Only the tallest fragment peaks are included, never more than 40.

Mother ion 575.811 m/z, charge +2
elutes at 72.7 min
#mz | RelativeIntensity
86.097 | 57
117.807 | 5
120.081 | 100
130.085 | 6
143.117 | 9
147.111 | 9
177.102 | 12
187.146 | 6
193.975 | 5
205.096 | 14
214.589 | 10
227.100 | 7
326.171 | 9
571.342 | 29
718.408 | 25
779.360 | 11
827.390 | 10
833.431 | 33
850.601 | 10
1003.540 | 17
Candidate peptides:
1. FGLDFPEVVK - 0.99
Modified residues: none
Chemical formula: C56H83N11O15
Intensity explained: 83%
Protein match: AB hydrolase-1 domain-containing protein (GSPATT00004025001, A0ECY9)
Measured neutral mass: 1149.607 Da
Order not fixed by the main ion series: P6-V9
Fragment matches: y1 at 147.111, y5 at 571.342, y6 at 718.408, y7 at 833.431, y9 at 1003.540, b2 at 205.096, y1-17 at 130.085, a2 at 177.102, int(PE) at 227.100, int(PEV) at 326.171, immonium L/I at 86.097, immonium F at 120.081

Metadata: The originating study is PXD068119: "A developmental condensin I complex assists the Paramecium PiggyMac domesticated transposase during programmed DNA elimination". The sample analysed here came from Paramecium tetraurelia. Digestion: trypsin. Analysis was carried out on timsTOF Pro 2.